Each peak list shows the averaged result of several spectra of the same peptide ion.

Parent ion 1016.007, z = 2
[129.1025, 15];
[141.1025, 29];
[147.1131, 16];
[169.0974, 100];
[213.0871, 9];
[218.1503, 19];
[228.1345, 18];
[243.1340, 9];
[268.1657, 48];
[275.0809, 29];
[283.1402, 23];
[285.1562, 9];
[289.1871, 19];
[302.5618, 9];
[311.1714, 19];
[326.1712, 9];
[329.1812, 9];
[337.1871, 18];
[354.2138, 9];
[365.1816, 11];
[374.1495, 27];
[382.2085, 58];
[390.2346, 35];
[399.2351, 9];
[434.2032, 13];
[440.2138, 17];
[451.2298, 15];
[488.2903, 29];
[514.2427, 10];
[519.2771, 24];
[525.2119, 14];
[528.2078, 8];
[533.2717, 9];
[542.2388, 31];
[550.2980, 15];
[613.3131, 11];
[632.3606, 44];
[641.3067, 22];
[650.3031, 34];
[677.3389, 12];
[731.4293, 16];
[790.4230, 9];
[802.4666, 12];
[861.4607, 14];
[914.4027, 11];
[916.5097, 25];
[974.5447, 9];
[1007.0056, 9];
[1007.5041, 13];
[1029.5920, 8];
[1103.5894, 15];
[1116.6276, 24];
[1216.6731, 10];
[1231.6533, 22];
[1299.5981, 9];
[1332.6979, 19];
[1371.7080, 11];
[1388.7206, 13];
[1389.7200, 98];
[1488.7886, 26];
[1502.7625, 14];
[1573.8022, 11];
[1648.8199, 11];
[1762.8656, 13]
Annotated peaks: y1 +K = 147.1131 | y2 +A = 218.1503 | y3 +A = 289.1871 | y4 +T = 390.2346 | y5 +E = 519.2771 | y6 +L = 632.3606 | y7 +V = 731.4293 | y8 +A = 802.4666 | y9 +N = 916.5097 | y10 +I = 1029.5920 | y11 +S = 1116.6276 | y12 +D = 1231.6533 | y13 +T = 1332.6979 | y14 +G = 1389.7200 | y15 +V = 1488.7886 | y16 +C(+57.02) = 1648.8199 | b2 +PA = 169.0974 | b3 +V = 268.1657 | y1-18 = 129.1025 | y11-17^2 = 550.2980 | y14-18 = 1371.7080 | b4-18 = 365.1816 | b5-18 = 525.2119 | a2 = 141.1025 | p-18^2 = 1007.0056 | int IN = 228.1345 | int LE = 243.1340 | int NAV = 285.1562 | p-18^2 isotope = 1007.5041
Plausible peptides:
1) PAVN(+0.98)C(+57.02)VGTDSINAVLETAAK | 98%
PTMs: deamidation on N4 and carbamidomethylation on C5
Formula: C85H143N23O32S
Calculated monoisotopic mass: 2029.9990 Da
Matched intensity: 56%
Species: Escherichia coli
Residues whose order the peaks leave open: P1-A2

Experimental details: The analysed material came from Escherichia coli. The spectra were recorded with HCD fragmentation.